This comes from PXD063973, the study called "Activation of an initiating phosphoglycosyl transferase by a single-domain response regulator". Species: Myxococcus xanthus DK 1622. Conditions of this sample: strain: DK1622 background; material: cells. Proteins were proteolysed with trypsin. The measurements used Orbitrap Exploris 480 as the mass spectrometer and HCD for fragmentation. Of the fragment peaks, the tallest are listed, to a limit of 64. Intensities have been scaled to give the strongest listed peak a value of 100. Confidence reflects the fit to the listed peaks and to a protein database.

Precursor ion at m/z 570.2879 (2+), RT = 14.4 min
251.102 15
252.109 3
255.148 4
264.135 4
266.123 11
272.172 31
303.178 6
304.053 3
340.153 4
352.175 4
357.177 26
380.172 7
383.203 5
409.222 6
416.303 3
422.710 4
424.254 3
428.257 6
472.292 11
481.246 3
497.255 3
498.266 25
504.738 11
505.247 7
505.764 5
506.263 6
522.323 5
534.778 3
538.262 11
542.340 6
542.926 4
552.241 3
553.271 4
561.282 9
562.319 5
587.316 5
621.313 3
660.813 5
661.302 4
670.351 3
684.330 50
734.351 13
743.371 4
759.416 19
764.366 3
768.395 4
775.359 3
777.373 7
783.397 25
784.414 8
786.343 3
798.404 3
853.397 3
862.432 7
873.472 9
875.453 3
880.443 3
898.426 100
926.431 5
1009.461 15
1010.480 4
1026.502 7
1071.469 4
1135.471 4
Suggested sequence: LQDVDAPEPR - 99%
Molecular formula: C48H78N14O18
Explained intensity: 51%
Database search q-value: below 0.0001
Order not shown by the fragments: L1-Q2, D5-A6, P7-E8, P9-R10
Assignments:
255.15  y2-NH3
272.17  y2
340.15  b3-NH3
357.18  b3
383.20  y3-H2O
498.27  y4
504.74  y9-H2O++
561.28  precursor-H2O++
684.33  y6
783.40  y7
898.43  y8
1009.46  y9-NH3